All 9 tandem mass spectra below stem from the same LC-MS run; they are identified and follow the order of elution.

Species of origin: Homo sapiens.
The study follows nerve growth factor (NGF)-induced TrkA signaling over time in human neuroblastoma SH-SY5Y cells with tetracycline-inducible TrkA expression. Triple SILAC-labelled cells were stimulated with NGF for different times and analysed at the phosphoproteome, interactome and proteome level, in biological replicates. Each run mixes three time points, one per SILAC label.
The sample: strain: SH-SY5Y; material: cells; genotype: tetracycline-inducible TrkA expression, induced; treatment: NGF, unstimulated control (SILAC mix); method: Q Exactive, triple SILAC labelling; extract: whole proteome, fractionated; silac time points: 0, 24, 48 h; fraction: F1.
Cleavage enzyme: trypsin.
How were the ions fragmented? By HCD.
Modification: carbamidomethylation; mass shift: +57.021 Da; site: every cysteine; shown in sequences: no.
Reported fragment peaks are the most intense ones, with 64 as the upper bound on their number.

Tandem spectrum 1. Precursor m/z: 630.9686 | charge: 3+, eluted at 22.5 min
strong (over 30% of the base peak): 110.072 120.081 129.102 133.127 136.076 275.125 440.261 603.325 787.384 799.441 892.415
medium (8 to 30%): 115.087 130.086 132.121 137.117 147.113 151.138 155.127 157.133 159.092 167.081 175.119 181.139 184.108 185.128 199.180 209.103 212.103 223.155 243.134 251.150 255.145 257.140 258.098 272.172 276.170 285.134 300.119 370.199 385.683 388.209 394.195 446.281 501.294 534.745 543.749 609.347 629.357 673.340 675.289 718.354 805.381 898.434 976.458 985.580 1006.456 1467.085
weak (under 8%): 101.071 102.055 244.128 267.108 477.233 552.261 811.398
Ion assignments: 175.12 = y1, 272.17 = y2, 440.26 = y4, 603.33 = y5, 718.35 = y6, 805.38 = y7, 892.42 = y8, 1006.46 = y9, 552.26 = y10++, 275.13 = b2, 388.21 = b3, 501.29 = b4, 251.15 = b4++, 673.34 = b6, 787.38 = b7, 394.20 = b7++, 255.15 = y2-NH3, 543.75 = y10-NH3++, 370.20 = b3-H2O, 385.68 = b7-NH3++, 534.75 = b10-NH3++, 184.11 = internal NP-CO, 212.10 = internal NP, 110.07 = imm(H), 136.08 = imm(Y)
Shortlist: {"HHIIGDNPNSSDYPAPR with an M+1 precursor": "highly likely"}
Modifications: none | Chemical formula: C81H120N26O27 | Species: Homo sapiens

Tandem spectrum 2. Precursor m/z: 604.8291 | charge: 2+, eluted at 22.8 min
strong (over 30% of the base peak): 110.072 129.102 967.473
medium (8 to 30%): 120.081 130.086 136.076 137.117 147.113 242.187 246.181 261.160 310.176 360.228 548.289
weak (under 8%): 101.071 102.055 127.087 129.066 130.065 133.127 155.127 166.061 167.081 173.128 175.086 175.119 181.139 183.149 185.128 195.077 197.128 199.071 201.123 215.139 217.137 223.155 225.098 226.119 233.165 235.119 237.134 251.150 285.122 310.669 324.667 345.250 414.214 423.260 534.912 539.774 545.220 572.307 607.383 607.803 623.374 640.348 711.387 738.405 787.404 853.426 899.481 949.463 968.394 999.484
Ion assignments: 147.11 = y1, 310.18 = y2, 423.26 = y3, 623.37 = y5, 738.41 = y6, 853.43 = y7, 967.47 = y8, 548.29 = y9++, 242.19 = b2, 899.48 = b8, 129.10 = y1-H2O, 130.09 = y1-NH3, 949.46 = y8-H2O, 539.77 = y9-NH3++, 136.08 = imm(Y)
Shortlist: {"LKNDDSLLYK": "almost certain"}
Modifications: none | Chemical formula: C54H89N13O18 | Precursor mass error: -1.0 ppm

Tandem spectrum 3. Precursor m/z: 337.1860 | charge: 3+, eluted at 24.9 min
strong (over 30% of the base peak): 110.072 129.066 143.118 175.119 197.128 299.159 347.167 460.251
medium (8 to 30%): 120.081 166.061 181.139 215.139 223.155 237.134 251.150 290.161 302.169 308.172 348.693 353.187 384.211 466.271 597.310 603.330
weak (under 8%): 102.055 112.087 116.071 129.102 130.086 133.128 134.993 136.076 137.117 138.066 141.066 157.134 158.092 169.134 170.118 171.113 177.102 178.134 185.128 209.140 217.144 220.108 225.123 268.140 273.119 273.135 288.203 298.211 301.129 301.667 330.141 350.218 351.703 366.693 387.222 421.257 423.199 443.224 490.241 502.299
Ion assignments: 175.12 = y1, 347.17 = y3, 460.25 = y4, 597.31 = y5, 299.16 = y5++, 348.69 = y6++, 384.21 = y7++, 158.09 = y1-NH3, 273.12 = y2-NH3, 330.14 = y3-NH3, 443.22 = y4-NH3, 225.12 = b2-H2O, 351.70 = b7-H2O++, 102.06 = a1, 215.14 = a2, 143.12 = internal AV-CO, 157.13 = internal IA-CO, 171.11 = internal AV, 185.13 = internal IA, 209.14 = internal VH-CO, 223.16 = internal HI-CO, 237.13 = internal VH, 251.15 = internal HI, 308.17 = internal AVH, 350.22 = internal VHI, 421.26 = internal IAVH, 423.20 = internal HIGD, 110.07 = imm(H), 112.09 = imm(R-NH3)
Shortlist: {"EIAVHIGDR": "almost certain"}
Modifications: none | Chemical formula: C43H72N14O14 | Precursor mass error: +0.9 ppm | Species: Homo sapiens

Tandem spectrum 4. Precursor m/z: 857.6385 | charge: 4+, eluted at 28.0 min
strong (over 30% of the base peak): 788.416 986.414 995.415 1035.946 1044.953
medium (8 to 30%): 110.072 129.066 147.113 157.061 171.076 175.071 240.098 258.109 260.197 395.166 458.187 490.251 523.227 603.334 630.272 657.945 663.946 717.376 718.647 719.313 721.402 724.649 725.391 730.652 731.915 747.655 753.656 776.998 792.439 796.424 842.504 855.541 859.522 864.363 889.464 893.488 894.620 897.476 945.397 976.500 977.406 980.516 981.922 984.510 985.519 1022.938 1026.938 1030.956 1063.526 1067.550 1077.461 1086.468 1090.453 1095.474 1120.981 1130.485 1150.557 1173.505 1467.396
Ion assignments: 147.11 = y1, 260.20 = y2, 490.25 = y4, 603.33 = y5, 717.38 = y6, 788.42 = y7, 889.46 = y8, 976.50 = y9, 1063.53 = y10, 1150.56 = y11, 258.11 = b2, 395.17 = b3, 523.23 = b4, 1090.45 = b9, 995.42 = b18++, 663.95 = b18+++, 1044.95 = b19++, 1095.47 = b20++, 730.65 = b20+++, 240.10 = b2-H2O, 986.41 = b18-H2O++, 1035.95 = b19-H2O++, 1086.47 = b20-H2O++, 1130.49 = b21-NH3++, 1173.51 = b22-H2O++, 157.06 = internal SS-H2O, 175.07 = internal SS, 458.19 = internal NIDD, 110.07 = imm(H)
Shortlist: {"EQHQHSDLDSNQTHSSGTVTSSSSTANIDDLK with an M+1 precursor": "highly likely"}
Modifications: none | Chemical formula: C136H216N44O60 | Species: Homo sapiens

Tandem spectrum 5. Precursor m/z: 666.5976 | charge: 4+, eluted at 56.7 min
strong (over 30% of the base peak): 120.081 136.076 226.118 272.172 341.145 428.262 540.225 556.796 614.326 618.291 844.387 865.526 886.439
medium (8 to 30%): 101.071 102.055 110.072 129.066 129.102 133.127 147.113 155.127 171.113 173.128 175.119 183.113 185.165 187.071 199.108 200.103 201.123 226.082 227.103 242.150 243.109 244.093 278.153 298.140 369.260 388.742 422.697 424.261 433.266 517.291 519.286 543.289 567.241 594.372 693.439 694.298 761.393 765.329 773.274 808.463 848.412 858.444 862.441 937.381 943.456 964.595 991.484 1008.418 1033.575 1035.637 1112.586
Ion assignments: 147.11 = y1, 278.15 = y2, 618.29 = y5, 844.39 = y7, 422.70 = y7++, 943.46 = y8, 369.26 = b3, 594.37 = b5, 693.44 = b6, 865.53 = b8, 433.27 = b8++, 964.60 = b9, 1035.64 = b10, 129.10 = y1-H2O, 388.74 = b7-H2O++, 424.26 = b8-H2O++, 185.17 = a2, 242.15 = internal AVA, 341.15 = internal PQD, 567.24 = internal PEPQD, 101.07 = imm(Q), 102.06 = imm(E)
Shortlist: {"VLRPQVTAVAQQNQGEVPEPQDMK with an M+1 precursor": "highly likely"}
Modifications: none | Chemical formula: C113H188N34O38S | Species: Homo sapiens

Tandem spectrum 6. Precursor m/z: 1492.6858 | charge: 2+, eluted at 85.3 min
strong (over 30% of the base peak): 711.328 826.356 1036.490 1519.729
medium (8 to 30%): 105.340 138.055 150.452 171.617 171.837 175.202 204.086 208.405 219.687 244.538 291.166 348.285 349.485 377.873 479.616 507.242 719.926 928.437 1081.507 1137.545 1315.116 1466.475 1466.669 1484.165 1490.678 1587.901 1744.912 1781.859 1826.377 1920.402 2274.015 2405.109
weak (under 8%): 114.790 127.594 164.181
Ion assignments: 291.17 = y3, 507.24 = y5, 711.33 = y7, 826.36 = y8, 1036.49 = y10, 1137.55 = y11, 1519.73 = y15, 2405.11 = y22, 2274.02 = b20, 1484.17 = p-NH3++
Shortlist: {"YESSLYSQEYSKPADVTPLN[+0.9840]GFSEGSK": "highly likely"}
Modifications: deamidation on N20 | Chemical formula: C132H194N30O49 | Precursor mass error: -1.4 ppm | Species: Homo sapiens

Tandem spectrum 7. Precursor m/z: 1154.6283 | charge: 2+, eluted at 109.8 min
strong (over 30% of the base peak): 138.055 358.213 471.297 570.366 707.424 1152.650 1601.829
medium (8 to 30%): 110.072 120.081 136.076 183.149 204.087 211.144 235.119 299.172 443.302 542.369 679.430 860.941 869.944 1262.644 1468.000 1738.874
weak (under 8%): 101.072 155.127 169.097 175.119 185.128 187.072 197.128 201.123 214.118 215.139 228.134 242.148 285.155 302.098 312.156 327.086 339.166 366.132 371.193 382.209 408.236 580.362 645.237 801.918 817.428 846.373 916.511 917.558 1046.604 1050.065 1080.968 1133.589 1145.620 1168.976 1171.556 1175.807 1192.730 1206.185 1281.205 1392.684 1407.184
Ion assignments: 175.12 = y1, 817.43 = y7, 916.51 = y8, 1262.64 = y12, 1601.83 = y15, 1738.87 = y16, 869.94 = y16++, 211.14 = b2, 358.21 = b3, 471.30 = b4, 570.37 = b5, 707.42 = b6, 917.56 = b8, 1046.60 = b9, 860.94 = y16-H2O++, 183.15 = a2, 443.30 = a4, 542.37 = a5, 679.43 = a6, 1145.62 = p-H2O++, 185.13 = internal LA, 187.07 = internal EG, 201.12 = internal TV, 235.12 = internal HP, 110.07 = imm(H), 120.08 = imm(F)
Shortlist: {"PLFLVHPIEGSTTVFHSLASR": "almost certain"}
Modifications: none | Chemical formula: C107H166N28O29 | Precursor mass error: +1.9 ppm | Species: Homo sapiens

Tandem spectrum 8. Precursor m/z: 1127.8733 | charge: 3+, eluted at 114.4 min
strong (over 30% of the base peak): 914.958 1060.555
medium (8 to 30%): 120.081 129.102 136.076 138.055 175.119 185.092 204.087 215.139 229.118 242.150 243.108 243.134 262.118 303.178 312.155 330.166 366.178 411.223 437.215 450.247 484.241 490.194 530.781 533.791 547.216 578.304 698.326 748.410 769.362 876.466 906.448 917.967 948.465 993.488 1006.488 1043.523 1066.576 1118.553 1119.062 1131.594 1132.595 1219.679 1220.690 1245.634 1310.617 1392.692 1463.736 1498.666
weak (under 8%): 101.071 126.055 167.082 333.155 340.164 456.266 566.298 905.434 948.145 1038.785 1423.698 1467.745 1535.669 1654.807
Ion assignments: 175.12 = y1, 303.18 = y2, 450.25 = y3, 578.30 = y4, 748.41 = y6, 876.47 = y7, 1060.56 = y9, 530.78 = y9++, 1131.59 = y10, 566.30 = y10++, 1245.63 = y11, 1392.69 = y12, 1463.74 = y13, 914.96 = y17++, 243.13 = b2, 330.17 = b3, 905.43 = b8, 1006.49 = b9, 1043.52 = y9-NH3, 906.45 = y17-NH3++, 312.16 = b3-H2O, 411.22 = b4-H2O, 1535.67 = b14-NH3, 215.14 = a2, 167.08 = internal PS-H2O, 185.09 = internal PS, 242.15 = internal LQ, 243.11 = internal NQ, 262.12 = internal FN, 333.16 = internal NAF, 340.16 = internal PGNA, 366.18 = internal PPGN, 437.22 = internal PPGNA, 490.19 = internal PYND, 101.07 = imm(Q), 120.08 = imm(F), 136.08 = imm(Y), 1132.60 = y10 13C
Shortlist: {"LESVSFNQTGPYNDPPGNAFNAPSQGLQFQR with an M+1 precursor": "highly likely"}
Modifications: none | Chemical formula: C149H218N42O49 | Species: Homo sapiens

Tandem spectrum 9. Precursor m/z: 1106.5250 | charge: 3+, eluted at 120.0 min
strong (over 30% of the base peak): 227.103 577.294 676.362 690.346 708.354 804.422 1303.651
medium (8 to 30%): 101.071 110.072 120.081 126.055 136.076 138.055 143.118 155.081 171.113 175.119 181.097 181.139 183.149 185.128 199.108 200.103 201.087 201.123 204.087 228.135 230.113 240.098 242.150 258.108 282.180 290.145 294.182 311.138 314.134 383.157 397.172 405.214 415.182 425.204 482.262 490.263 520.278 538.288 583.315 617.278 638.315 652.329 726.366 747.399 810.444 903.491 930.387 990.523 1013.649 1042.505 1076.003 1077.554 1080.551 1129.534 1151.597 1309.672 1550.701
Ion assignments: 175.12 = y1, 290.15 = y2, 490.26 = y4, 577.29 = y5, 676.36 = y6, 747.40 = y7, 804.42 = y8, 903.49 = y9, 990.52 = y10, 1077.55 = y11, 1303.65 = y13, 652.33 = y13++, 1550.70 = y15, 415.18 = b4, 726.37 = b7, 1080.55 = b11, 1151.60 = b12, 397.17 = b4-H2O, 708.35 = b7-H2O, 143.12 = internal AV-CO, 171.11 = internal AV, 181.10 = internal TP-H2O, 199.11 = internal TP, 201.09 = internal EA, 201.12 = internal SL, 227.10 = internal PE, 228.14 = internal VGA, 242.15 = internal AVA, 314.13 = internal PES, 425.20 = internal TPEP, 538.29 = internal PEPTL
Shortlist: {"STPEPTLPSAVATEASLDSCPESSVGAVSSLDR": "almost certain"}
Modifications: only the fixed ones | Chemical formula: C137H225N37O56S | Precursor mass error: -2.6 ppm | Species: Homo sapiens